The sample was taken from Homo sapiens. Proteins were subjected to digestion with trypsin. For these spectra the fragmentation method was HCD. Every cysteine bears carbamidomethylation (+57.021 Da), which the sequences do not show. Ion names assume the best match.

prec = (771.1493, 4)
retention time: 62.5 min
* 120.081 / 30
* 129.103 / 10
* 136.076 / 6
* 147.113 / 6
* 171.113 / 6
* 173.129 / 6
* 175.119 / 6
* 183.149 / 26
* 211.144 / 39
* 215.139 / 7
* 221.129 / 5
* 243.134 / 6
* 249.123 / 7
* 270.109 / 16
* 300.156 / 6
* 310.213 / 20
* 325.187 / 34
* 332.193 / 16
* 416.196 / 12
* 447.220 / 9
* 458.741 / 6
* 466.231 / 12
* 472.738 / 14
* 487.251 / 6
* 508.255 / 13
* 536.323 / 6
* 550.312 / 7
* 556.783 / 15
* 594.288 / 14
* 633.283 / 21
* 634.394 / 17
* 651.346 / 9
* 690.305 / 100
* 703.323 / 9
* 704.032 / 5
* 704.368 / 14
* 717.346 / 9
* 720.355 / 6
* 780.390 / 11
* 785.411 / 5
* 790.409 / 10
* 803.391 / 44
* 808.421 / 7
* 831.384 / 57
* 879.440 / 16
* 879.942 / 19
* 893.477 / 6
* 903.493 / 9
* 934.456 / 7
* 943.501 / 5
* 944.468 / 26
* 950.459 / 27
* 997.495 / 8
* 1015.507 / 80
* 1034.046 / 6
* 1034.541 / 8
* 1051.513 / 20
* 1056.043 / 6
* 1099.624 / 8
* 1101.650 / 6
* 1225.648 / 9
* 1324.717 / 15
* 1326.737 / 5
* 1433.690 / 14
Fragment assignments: y1 +K at 147.11; y3 +GQ at 332.19; y4 +D at 447.22; y6 +GE at 633.28; y7 +G at 690.31; y8 +L at 803.39; y9 +F at 950.46; y10 +T at 1051.51; y14 at 1433.69; y14^2 at 717.35; y17^2 +PLN at 879.44; y20^2 +PIV at 1034.05; b5 at 487.25; b7 +TD at 703.32; b8 +Q at 831.38; b8^2 at 416.20; b9 +L at 944.47; b9^2 at 472.74; b10 +A at 1015.51; b10^2 at 508.26; b11^2 +P at 556.78; b12 +I at 1225.65; b13 +V at 1324.72; y1-H2O at 129.10; b10-H2O at 997.50; b18-NH3^2 at 893.48; LG internal at 171.11; PI-CO internal at 183.15; PI internal at 211.14; LT internal at 215.14; TF-CO internal at 221.13; TF internal at 249.12; PGD internal at 270.11; PIV internal at 310.21; PLN internal at 325.19; PLNPGD internal at 594.29; PIVPLN internal at 634.39; imm F at 120.08; y17^2 13C at 879.94; y20^2 13C at 1034.54
Peptide candidates:
- KGTAETDQLAPIVPLNPGDLTFLGGEDGQK (high)
Protein: Mediator of RNA polymerase II transcription subunit 12 (MED12, Q93074)